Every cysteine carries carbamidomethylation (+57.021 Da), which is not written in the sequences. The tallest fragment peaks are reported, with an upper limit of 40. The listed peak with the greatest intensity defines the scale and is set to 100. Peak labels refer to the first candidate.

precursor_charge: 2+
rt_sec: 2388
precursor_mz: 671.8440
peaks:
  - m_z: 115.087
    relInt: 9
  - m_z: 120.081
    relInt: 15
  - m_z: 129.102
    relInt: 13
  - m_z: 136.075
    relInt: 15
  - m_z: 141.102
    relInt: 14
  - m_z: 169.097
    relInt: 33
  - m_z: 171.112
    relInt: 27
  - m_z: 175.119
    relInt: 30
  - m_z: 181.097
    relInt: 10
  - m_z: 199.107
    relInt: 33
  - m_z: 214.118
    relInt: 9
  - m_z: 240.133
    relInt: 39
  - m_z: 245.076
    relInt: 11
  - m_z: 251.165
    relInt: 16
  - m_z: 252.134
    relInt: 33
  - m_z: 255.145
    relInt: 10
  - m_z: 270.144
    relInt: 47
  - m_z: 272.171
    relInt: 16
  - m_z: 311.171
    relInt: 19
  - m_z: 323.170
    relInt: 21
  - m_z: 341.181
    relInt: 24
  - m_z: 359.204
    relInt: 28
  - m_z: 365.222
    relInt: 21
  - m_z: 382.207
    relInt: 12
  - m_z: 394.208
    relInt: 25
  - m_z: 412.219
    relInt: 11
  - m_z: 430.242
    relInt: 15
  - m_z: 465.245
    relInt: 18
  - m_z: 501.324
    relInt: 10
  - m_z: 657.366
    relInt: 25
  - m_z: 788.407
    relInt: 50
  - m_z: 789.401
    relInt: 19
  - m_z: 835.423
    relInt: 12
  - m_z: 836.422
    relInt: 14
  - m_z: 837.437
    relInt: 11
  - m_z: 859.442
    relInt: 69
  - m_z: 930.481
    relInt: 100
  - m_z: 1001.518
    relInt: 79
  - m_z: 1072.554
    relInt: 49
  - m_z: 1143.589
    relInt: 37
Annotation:
  175.119 y1
  272.171 y2
  359.204 y3
  430.242 y4
  657.366 y6
  788.407 y7
  859.442 y8
  930.481 y9
  1001.518 y10
  1072.554 y11
  1143.589 y12
  199.107 b2
  270.144 b3
  341.181 b4
  412.219 b5
  255.145 y2-NH3
  181.097 b2-H2O
  252.134 b3-H2O
  323.170 b4-H2O
  394.208 b5-H2O
  465.245 b6-H2O
  171.112 a2
  141.102 internal-PA-CO
  169.097 internal-PA
  214.118 internal-AAA
  240.133 internal-PAA
  311.171 internal-PAAA
  382.207 internal-PAAAA
Putative IDs: {"TPAAAAAMNLASPR via the M+1 peak": "90%"}
Molecular formula: C56H96N18O18S
Theoretical neutral mass: 1340.6871 Da
Bonds covered: 11 of 13
Source protein: Serine/arginine repetitive matrix protein 2 (SRRM2, Q9UQ35)
Location: 2261-2274
Observed mass: 1341.673 Da (M+1 peak)
Stretches of unproven order: T1-P2, N9-L10

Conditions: The sample was prepared from Homo sapiens. The digestion used trypsin. Dissociation method: HCD.